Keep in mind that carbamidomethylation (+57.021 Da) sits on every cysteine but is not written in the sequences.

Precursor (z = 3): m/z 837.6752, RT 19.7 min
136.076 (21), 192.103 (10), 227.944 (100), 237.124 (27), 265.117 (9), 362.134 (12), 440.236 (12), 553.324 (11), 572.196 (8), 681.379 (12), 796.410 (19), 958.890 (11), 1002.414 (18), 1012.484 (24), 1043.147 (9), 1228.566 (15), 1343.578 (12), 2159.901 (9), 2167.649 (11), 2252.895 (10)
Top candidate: YTDQSGEEEEDSESEDQLQHR
ID confidence: 0.99
Modifications: none
Molecular formula: C99H147N29O48
Explained intensity: 56%
Bonds covered: 10 of 20
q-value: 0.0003
Measured neutral mass: 2510.004 Da
Residues whose order the peaks leave open: Y1-T2, D3-Q4, G6-E10, S12-E13, S14-E15, Q19-R21
Annotation:
mz,ion
136.076,imm(Y)
237.124,a2
265.117,b2
362.134,b3-H2O
440.236,y3
553.324,y4
681.379,y5
796.410,y6
958.890,y16++
1002.414,y17++
1012.484,y8
1228.566,y10
1343.578,y11

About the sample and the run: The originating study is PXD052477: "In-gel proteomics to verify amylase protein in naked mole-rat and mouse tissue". Species in the dataset: Mus musculus and Heterocephalus glaber. The sample: extract: in-gel tryptic digest. Proteins were proteolysed with trypsin. Instrument = Orbitrap Exploris 480; fragmentation = HCD.